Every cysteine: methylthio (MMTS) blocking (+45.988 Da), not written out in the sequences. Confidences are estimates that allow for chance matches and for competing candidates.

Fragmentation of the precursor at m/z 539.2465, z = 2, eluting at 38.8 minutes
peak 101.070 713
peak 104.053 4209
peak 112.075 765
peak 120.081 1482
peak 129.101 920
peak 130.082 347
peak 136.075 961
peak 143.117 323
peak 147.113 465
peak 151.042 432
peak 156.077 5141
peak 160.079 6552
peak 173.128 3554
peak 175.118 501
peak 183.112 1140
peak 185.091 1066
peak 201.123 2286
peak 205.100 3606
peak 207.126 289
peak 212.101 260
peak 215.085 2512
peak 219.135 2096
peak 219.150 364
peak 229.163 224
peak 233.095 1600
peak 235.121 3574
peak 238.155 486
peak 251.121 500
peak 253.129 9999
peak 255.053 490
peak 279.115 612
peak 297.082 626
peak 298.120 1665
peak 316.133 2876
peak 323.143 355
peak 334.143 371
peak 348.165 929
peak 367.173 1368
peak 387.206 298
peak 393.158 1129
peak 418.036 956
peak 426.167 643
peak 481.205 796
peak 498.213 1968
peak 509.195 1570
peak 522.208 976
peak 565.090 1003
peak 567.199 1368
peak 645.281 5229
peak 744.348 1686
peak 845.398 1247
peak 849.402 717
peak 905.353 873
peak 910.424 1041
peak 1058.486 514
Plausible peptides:
  MTTVFMNPH 0.99
Modifications: none
Monoisotopic mass: 1076.4783 Da
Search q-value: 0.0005
Neutral mass: 1076.478 Da
Cleavage: one end was not made by the enzyme
Stretches of unproven order: M1-T2
Ions assigned: y(1) +H at 156.077, y(2) +P at 253.129, y(3) +N at 367.173, y(4) +M at 498.213, y(5) +F at 645.281, y(5)^2 at 323.143, y(6) +V at 744.348, y(7) +T at 845.398, b(2) +MT at 233.095, b(3) +T at 334.143, y(2)-H2O at 235.121, b(2)-H2O at 215.085, b(3)-H2O at 316.133, a(2) at 205.100, int. TV-CO at 173.128, int. TV-H2O at 183.112, int. TV at 201.123, int. NP at 212.101, int. FM-CO at 251.121, int. FM at 279.115, int. FMN at 393.158, imm M at 104.053, imm F at 120.081

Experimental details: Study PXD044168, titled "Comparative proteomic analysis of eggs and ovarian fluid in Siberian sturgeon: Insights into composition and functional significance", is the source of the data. Organism of origin: Acipenser baerii. Protein cleavage by trypsin. The data come from Orbitrap Exploris 480.